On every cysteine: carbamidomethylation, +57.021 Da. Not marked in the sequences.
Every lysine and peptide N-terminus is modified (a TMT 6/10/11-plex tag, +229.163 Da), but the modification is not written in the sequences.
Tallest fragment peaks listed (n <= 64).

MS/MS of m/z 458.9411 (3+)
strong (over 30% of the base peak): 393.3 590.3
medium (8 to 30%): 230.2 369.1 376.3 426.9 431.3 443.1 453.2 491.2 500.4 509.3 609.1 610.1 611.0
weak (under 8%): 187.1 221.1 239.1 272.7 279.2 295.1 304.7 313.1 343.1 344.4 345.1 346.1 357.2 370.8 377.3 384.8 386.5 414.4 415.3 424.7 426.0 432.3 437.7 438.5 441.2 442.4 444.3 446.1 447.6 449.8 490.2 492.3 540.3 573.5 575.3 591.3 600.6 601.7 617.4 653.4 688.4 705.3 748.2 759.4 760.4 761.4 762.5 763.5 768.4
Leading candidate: RNGIDVDK
Probability correct: 99%
Also possible: none
Elemental formula: C53[13C]8H105N15[15N]2O18 | Theoretical neutral mass: 1373.8033 Da | Precursor error: -1.3 ppm | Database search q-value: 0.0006 | From protein: Deoxynucleoside triphosphate triphosphohydrolase SAMHD1 (Samhd1, Q60710) | Location: 337-344 | Measured neutral mass: 1373.801 Da | Order taken from the database: R1-I4
Peak labels: 376.3 (y_1) | 491.2 (y_2) | 590.3 (y_3) | 705.3 (y_4) | 393.3 (b_5 2+) | 443.1 (b_6 2+) | 500.4 (b_2 or b_7 2+) | 453.2 (p-H2O 3+) | 377.3 (y_1 13C) | 492.3 (y_2 13C) | 591.3 (y_3 13C)

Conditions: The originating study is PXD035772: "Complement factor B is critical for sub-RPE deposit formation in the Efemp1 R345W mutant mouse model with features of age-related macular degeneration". Species: Mus musculus. Digestion: trypsin. Precursors were fragmented using CID; instrument: Orbitrap Fusion Lumos. The fragment scans are low resolution (about ±0.5 m/z).